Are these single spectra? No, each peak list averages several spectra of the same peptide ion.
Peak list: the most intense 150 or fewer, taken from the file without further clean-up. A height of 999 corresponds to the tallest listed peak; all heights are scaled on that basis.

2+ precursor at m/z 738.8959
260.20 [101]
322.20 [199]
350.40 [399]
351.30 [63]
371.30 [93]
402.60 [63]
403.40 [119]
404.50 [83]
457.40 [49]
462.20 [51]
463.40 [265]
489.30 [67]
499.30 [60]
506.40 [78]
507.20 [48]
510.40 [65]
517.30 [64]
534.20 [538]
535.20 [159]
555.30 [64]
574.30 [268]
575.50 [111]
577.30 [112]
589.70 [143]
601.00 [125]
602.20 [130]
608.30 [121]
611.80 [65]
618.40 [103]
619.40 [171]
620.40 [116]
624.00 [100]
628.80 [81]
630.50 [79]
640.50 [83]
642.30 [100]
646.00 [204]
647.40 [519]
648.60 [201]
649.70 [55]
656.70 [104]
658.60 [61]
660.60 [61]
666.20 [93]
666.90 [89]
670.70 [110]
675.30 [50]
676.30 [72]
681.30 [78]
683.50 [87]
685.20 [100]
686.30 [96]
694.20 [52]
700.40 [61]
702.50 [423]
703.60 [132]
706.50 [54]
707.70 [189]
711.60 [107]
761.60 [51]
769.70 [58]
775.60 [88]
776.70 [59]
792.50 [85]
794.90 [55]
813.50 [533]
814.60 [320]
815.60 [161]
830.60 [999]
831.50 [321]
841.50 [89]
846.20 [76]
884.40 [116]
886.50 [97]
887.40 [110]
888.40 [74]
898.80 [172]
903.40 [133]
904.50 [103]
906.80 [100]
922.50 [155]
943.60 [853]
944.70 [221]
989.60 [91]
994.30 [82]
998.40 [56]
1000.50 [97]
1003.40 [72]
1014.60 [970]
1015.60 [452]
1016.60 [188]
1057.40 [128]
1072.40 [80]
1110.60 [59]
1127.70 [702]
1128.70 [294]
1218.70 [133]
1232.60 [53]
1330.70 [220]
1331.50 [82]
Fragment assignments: 260.20 [y2+ +LK]; 517.30 [y5+ +DAA]; 574.30 [y6+ +G]; 702.50 [y7+ +Q]; 830.60 [y8+ +Q]; 943.60 [y9+ +I]; 1014.60 [y10+ +A]; 1127.70 [y11+ +L]; 350.40 [b2+ +YW]; 463.40 [b3+ +L]; 534.20 [b4+ +A]; 647.40 [b5+ +I]; 775.60 [b6+ +Q]; 903.40 [b7+ +Q]; 1330.70 [b12+]; 1110.60 [y11-NH3+]; 886.50 [b7-NH3+]; 322.20 [a2+]; 506.40 [a4+]; 619.40 [a5+]; 351.30 [b2+ iso1]; 535.20 [b4+ iso1]; 648.60 [b5+ iso1]; 703.60 [y7+ iso1]; 831.50 [y8+ iso1]; 944.70 [y9+ iso1]; 1015.60 [y10+ iso1]; 1331.50 [b12+ iso1]
Interpretation: YWLAIQQGDAALK (confidence 0.99)
Modified residues: none
Chemical formula: C69H105N17O19
Calculated mass: 1475.7773 Da
Matched intensity: 54%
Cleavages seen: 9 of 12
Protein match: Cellulose synthase operon protein C (bcsC, P37650)
Location: 351-363

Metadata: The sample was taken from Escherichia coli. Peptide fragmentation: CID. The fragment scans are low resolution (about ±0.5 m/z).